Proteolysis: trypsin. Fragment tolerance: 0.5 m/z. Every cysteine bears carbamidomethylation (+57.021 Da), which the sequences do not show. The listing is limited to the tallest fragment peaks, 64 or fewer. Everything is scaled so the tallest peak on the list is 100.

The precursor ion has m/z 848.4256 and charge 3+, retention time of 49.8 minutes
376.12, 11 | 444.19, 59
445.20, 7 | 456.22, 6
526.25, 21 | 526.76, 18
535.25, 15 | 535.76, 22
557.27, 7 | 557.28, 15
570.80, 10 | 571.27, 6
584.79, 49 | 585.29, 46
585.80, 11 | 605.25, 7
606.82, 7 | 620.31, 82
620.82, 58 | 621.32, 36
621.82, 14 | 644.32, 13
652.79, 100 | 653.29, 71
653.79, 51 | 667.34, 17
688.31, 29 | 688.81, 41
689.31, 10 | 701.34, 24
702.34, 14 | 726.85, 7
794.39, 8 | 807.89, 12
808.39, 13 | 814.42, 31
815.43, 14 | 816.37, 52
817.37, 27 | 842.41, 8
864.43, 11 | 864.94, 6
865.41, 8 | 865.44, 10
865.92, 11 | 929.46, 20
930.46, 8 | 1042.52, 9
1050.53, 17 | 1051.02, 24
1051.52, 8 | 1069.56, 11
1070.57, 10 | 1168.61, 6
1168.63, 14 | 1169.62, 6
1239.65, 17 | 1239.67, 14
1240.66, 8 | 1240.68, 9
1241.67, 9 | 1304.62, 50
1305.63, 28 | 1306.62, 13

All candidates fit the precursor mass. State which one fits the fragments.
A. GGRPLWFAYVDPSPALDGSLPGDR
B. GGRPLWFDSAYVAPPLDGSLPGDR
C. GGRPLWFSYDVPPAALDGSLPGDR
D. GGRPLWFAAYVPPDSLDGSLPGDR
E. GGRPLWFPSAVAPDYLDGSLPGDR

E. Looking at matched b and y ions, we get 12 for A, 12 for B, 15 for C, 13 for D and 23 for E.

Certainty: 99%
Peaks accounted for: y4 = 444.19, y5 = 557.28, y6 = 644.32, y7 = 701.34, y8 = 816.37, y9 = 929.46, y12 = 1304.62, y12++ = 652.79, y13++ = 688.81, y17++ = 865.92, b6 = 667.34, b7 = 814.42, b10 = 1069.56, b10++ = 535.76, b11 = 1168.63, b11++ = 584.79, b12 = 1239.65, b12++ = 620.31, b14++ = 726.85, b16++ = 864.43, b20++ = 1051.02, b15++ or y16-H2O++ = 807.89, parent-H2O+++ = 842.41, y4 13C = 445.20, y7 13C = 702.34, b7 13C = 815.43, y8 13C = 817.37, y9 13C = 930.46, b10 13C = 1070.57, b11 13C = 1169.62, y12 13C = 1305.63